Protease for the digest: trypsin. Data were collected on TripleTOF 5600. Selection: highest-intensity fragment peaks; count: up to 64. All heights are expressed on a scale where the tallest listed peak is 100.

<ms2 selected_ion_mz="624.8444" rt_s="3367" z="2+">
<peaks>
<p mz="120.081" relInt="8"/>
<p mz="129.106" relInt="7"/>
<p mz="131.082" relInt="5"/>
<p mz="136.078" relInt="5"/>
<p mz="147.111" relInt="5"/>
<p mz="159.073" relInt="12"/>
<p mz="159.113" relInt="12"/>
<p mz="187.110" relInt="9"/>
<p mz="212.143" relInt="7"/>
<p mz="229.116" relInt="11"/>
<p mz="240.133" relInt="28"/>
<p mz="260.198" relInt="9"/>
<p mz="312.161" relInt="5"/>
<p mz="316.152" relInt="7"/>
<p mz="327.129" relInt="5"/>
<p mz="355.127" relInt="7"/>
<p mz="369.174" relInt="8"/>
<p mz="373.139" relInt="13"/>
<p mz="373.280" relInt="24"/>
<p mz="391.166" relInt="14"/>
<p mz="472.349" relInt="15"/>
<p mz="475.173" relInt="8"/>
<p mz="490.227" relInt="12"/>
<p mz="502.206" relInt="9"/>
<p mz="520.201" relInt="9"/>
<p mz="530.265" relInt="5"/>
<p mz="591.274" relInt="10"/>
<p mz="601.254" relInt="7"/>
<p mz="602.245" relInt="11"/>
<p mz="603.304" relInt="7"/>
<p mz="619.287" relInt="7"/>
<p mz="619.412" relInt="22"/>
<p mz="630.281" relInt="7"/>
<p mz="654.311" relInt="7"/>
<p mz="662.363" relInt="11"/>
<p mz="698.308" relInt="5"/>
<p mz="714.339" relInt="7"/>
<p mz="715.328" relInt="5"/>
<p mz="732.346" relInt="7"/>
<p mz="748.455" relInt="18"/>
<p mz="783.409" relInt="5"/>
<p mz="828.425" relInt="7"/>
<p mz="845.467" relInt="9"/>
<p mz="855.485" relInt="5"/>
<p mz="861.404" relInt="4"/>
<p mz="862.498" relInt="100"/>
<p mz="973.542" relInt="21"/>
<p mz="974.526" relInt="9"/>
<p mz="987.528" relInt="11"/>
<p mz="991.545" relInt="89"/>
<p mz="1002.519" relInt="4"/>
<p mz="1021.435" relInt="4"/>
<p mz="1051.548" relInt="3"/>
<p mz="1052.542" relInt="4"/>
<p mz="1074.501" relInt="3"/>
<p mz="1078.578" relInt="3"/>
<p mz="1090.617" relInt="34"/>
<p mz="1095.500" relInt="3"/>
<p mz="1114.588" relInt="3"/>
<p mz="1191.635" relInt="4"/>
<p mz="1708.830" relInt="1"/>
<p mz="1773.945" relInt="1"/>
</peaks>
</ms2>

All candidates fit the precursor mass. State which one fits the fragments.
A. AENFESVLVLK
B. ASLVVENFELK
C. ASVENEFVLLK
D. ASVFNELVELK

The answer is C, ASVENEFVLLK. b and y ions matched: 3 for A, 4 for B, 11 for C and 5 for D.

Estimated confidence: 99%
What each peak is:
862.498 → y(7)
991.545 → y(8)
1090.617 → y(9)
240.133 → b(3)-H2O
373.280 → y(3)
619.412 → y(5)
973.542 → y(8)-H2O
748.455 → y(6)
472.349 → y(4)
159.073 → b(2)
490.227 → int. NEFV
229.116 → int. VE
260.198 → y(2)
520.201 → int. ENEF
845.467 → y(7)-NH3
974.526 → y(8)-NH3
120.081 → imm. F
369.174 → b(4)-H2O
630.281 → b(6)
316.152 → int. SVE
147.111 → y(1)
131.082 → a(2)